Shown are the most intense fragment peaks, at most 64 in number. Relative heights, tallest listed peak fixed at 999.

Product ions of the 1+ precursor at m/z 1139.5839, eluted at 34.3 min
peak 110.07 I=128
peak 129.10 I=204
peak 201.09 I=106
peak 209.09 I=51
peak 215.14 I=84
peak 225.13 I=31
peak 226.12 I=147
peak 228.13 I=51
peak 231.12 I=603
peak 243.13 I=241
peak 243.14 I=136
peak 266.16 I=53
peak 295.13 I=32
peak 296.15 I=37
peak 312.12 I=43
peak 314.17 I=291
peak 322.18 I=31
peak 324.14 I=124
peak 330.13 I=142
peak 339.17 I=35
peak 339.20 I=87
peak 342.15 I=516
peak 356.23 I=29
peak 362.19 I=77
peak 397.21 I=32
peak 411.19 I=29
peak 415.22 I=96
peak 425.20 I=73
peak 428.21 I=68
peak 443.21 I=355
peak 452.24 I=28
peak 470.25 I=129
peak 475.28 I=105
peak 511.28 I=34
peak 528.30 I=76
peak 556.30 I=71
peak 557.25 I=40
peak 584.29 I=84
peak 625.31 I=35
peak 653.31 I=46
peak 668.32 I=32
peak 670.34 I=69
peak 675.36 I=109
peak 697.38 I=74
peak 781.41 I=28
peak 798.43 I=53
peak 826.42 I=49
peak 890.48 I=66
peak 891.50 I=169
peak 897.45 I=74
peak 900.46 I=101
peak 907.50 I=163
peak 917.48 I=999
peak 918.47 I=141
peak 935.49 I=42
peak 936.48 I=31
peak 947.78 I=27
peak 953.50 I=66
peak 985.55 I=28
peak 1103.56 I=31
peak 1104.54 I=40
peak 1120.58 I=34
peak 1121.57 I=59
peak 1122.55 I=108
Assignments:
| m/z | ion |
|---|---|
| 342.15 | y2 +HW |
| 470.25 | y3 +K |
| 584.29 | y4 +N |
| 697.38 | y5 +L |
| 826.42 | y6 +E |
| 897.45 | y7 +A |
| 243.13 | b2 +IE |
| 314.17 | b3 +A |
| 443.21 | b4 +E |
| 556.30 | b5 +L |
| 670.34 | b6 +N |
| 798.43 | b7 +K |
| 935.49 | b8 +H |
| 324.14 | y2-H2O |
| 452.24 | y3-H2O |
| 425.20 | b4-H2O |
| 653.31 | b6-NH3 |
| 781.41 | b7-NH3 |
| 917.48 | b8-H2O |
| 918.47 | b8-NH3 |
| 215.14 | a2 |
| 415.22 | a4 |
| 528.30 | a5 |
| 907.50 | a8 |
| 1121.57 | parent-H2O |
| 1122.55 | parent-NH3 |
| 201.09 | internal EA |
| 228.13 | internal LN |
| 243.14 | internal NK |
| 266.16 | internal KH |
| 312.12 | internal EAE-H2O |
| 330.13 | internal EAE |
| 356.23 | internal LNK |
| 428.21 | internal AELN |
| 110.07 | Imm-H |
Assignment: IEAELNKHW
Reliability: 99%
Mods: none
Theoretical neutral mass: 1138.5771 Da
Precursor error: -0.4 ppm
Explained intensity: 67%
Backbone bonds with an ion: 7 of 8
Source protein: Nucleoporin NUP188 (NUP188, Q5SRE5)
Residues: 32-40
Neutral mass: 1138.577 Da
Residues the ladder does not order: I1-E2

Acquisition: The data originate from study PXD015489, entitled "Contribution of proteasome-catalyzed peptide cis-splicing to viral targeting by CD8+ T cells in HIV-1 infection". Organism(s): Homo sapiens. Recorded for this sample: strain: C8166; material: T cell line cells; treatment: uninfected; extract: HLA class I-bound peptides (W6/32 immunoprecipitation). No protease was added before measurement. Acquisition was done on Orbitrap Fusion Lumos.